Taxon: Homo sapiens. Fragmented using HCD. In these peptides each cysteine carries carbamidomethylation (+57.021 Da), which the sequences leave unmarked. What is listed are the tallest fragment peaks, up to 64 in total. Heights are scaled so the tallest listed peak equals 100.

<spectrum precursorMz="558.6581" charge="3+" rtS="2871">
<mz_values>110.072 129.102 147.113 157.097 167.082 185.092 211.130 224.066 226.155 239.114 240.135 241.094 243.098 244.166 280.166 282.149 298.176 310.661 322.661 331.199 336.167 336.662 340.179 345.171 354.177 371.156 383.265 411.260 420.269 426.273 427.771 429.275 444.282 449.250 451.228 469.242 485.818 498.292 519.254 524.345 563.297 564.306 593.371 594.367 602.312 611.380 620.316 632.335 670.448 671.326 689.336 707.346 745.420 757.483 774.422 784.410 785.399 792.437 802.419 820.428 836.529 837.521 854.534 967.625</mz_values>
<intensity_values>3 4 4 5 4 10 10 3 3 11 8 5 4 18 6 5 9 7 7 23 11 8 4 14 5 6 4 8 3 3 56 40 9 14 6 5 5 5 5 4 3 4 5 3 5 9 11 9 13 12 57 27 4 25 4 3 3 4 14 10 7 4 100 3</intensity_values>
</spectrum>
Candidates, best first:
- HTPINGSLPSLLLSPK | 0.99
Formula: C76H128N20O22; Theoretical neutral mass: 1672.9512 Da; Error: +0.8 ppm; Explained intensity: 75%; Backbone bonds with an ion: 13 of 15; Source protein: Rho guanine nucleotide exchange factor 25 (ARHGEF25, Q86VW2); Species: Homo sapiens; Neutral mass: 1672.952 Da
Peaks accounted for:
m/z 110.072: H immonium
m/z 129.102: y1-H2O+
m/z 147.113: y1+
m/z 157.097: y3-H2O++
m/z 167.082: int. PS-H2O
m/z 185.092: int. PS
m/z 226.155: y2-H2O+
m/z 239.114: b2+
m/z 244.166: y2+
m/z 280.166: int. SLP-H2O
m/z 282.149: b5++
m/z 298.176: int. SLP
m/z 310.661: b6++
m/z 331.199: y3+
m/z 336.167: b3+
m/z 345.171: b7-H2O++
m/z 354.177: b7++
m/z 411.260: int. LPSL
m/z 426.273: y4-H2O+
m/z 427.771: y8++
m/z 444.282: y4+
m/z 449.250: b4+
m/z 469.242: int. PINGS
m/z 524.345: int. PSLLL
m/z 563.297: b5+
m/z 611.380: int. PSLLLS
m/z 620.316: b6+
m/z 670.448: y6+
m/z 689.336: b7-H2O+
m/z 707.346: b7+
m/z 757.483: y7+
m/z 792.437: a8+
m/z 802.419: b8-H2O+
m/z 820.428: b8+
m/z 836.529: y8-H2O+
m/z 854.534: y8+
m/z 967.625: y9+